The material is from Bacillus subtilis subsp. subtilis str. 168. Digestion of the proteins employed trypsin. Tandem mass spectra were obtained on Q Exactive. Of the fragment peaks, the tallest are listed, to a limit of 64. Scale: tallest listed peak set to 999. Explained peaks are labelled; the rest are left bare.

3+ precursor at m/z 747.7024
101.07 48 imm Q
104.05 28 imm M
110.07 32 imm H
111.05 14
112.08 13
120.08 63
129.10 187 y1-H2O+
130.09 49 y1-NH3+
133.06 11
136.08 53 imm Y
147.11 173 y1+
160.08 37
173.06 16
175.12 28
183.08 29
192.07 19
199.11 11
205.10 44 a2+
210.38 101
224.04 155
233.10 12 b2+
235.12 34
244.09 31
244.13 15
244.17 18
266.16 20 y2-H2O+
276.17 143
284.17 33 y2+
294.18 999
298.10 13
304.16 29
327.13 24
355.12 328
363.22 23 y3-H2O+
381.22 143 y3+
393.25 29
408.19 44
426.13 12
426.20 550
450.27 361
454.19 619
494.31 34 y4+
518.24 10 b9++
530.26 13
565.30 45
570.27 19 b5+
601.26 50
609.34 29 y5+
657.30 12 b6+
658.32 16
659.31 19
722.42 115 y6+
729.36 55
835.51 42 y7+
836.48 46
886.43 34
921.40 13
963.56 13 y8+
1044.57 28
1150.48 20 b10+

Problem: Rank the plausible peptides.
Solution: MTTVHSYTNDQQILDLPHK (99%)

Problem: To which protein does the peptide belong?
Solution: Glyceraldehyde-3-phosphate dehydrogenase 1 (gapA, P09124), residues 175 to 193.